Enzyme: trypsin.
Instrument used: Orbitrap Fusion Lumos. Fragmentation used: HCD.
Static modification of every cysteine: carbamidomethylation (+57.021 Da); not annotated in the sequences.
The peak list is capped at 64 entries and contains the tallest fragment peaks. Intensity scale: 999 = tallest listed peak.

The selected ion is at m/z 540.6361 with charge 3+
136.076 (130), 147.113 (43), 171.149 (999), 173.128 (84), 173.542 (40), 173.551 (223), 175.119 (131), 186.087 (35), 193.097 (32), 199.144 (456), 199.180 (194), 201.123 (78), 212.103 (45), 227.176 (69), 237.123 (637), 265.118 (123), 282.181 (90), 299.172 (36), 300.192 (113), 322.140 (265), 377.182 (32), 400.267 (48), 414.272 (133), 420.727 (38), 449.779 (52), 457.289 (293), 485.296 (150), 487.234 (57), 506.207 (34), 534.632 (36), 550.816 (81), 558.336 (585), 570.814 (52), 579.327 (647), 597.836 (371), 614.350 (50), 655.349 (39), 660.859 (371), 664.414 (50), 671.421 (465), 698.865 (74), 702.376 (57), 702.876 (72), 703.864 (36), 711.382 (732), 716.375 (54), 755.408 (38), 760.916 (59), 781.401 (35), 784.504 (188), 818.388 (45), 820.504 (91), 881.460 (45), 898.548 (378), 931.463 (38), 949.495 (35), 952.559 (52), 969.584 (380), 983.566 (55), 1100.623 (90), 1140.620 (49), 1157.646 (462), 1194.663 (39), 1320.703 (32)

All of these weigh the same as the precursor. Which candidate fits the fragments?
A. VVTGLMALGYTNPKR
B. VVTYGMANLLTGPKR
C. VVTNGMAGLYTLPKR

Answer: B

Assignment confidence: confident
Peak assignments:
171.15	a2
711.38	y13^2+
579.33	y11^2+
237.12	internal TY-CO
558.34	y5
671.42	y6
1157.65	y11
199.14	b2
969.58	y9
898.55	y8
660.86	y12^2+
457.29	y4
322.14	internal TYG
199.18	internal LL-CO
784.50	y7
485.30	y9^2+
175.12	y1
136.08	immonium Y
265.12	internal TY
300.19	b3
282.18	b3-H2O
1100.62	y10
173.13	internal VT-CO
550.82	y10^2+
201.12	internal VT
702.88	y13-NH3^2+
227.18	internal LL
760.92	y14^2+
702.38	y13-H2O^2+
449.78	y8^2+
952.56	y9-NH3
570.81	y11-NH3^2+
1140.62	y11-NH3
400.27	y3
818.39	b8-H2O
931.46	b9-H2O
299.17	internal ANL
534.63	prec-H2O^3+
186.09	internal AN
1320.70	y12